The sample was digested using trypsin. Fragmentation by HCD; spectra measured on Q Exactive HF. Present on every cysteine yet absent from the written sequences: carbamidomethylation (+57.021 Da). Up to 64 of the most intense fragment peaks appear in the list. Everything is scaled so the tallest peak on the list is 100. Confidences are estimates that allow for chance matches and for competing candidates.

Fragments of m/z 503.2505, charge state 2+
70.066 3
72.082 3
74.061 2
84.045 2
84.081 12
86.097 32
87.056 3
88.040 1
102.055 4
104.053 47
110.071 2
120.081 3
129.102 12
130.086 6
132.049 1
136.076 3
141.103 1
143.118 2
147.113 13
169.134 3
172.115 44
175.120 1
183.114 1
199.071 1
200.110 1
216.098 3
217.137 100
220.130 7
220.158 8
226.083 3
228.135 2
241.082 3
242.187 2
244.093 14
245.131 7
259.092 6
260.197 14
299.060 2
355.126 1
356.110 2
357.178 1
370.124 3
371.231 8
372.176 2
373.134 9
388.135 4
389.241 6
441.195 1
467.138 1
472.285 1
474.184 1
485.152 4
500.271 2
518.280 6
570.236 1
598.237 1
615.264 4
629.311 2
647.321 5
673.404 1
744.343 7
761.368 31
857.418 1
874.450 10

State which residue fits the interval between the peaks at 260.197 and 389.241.
Delta = 129.044; match: glutamate (E) (residue mass 129.043).

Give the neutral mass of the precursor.
A neutral mass of 1004.486 Da follows from (m/z − 1.00728) × 2.

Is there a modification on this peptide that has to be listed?
No, none to report.

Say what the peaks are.
84.045 is immonium E-H2O; 84.081 is immonium K-NH3; 86.097 is immonium L/I; 87.056 is immonium N; 102.055 is immonium E; 104.053 is immonium M; 129.102 is y1-H2O; 130.086 is y1-NH3; 147.113 is y1; 216.098 is internal NE-CO; 217.137 is a2; 226.083 is internal NE-H2O; 228.135 is internal IN; 241.082 is internal EE-H2O; 242.187 is y2-H2O; 244.093 is internal NE; 245.131 is b2; 259.092 is internal EE; 260.197 is y2; 355.126 is internal NEE-H2O; 357.178 is internal INE; 370.124 is internal EEE-H2O; 371.231 is y3-H2O; 372.176 is y6-H2O++; 373.134 is internal NEE; 388.135 is internal EEE; 389.241 is y3; 500.271 is y4-H2O; 518.280 is y4; 629.311 is y5-H2O; 647.321 is y5; 744.343 is y6-NH3; 761.368 is y6; 857.418 is y7-NH3; 874.450 is y7

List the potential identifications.
MINEEELK
Confidence: secure, 99%
Not ruled out: none

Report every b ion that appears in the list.
b2.